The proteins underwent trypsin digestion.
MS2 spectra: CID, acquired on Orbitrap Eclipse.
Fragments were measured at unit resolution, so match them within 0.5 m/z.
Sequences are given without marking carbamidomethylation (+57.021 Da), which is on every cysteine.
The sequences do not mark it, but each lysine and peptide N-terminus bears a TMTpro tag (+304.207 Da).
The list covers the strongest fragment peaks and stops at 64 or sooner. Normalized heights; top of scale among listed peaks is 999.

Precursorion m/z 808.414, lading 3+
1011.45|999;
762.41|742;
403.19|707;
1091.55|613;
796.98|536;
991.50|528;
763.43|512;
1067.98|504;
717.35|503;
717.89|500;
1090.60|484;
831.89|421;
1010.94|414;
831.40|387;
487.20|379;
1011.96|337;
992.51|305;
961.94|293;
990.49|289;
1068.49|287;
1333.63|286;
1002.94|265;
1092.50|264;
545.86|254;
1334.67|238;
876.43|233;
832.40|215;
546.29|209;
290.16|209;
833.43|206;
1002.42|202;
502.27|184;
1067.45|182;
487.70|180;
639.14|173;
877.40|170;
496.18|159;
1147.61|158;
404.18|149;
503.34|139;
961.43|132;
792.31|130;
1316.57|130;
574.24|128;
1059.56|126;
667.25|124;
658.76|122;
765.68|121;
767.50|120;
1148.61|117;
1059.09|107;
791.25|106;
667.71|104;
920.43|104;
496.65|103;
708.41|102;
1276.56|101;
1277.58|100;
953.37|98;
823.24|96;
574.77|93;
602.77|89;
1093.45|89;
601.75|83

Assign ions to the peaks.
290.16	y2
403.19	y3
404.18	y3 M+1
502.27	y4
602.77	b10++
639.14	y11++
667.25	y12++ or b11++
717.35	b12++ or y13++
762.41	y6
831.89	b14++
876.43	y7
920.43	b6
961.94	b16++
990.49	y8
991.50	b7
992.51	b7 M+1
1010.94	b17++
1067.98	b18++
1090.60	b8
1091.55	y9
1092.50	y9 M+1
1147.61	b9
1148.61	b9 M+1
1276.56	y11
1277.58	y11 M+1
1316.57	y12-NH3
1333.63	y12
1334.67	y12 M+1

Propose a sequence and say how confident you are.
#1 PTSGWSAVGGQTNNPYVLDR - 99%

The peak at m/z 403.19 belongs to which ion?
The peak at m/z 403.19 is the ion y3, which here means the last 3 residues (LDR), charge 1+.

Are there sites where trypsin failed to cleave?
Missed cleavages: none.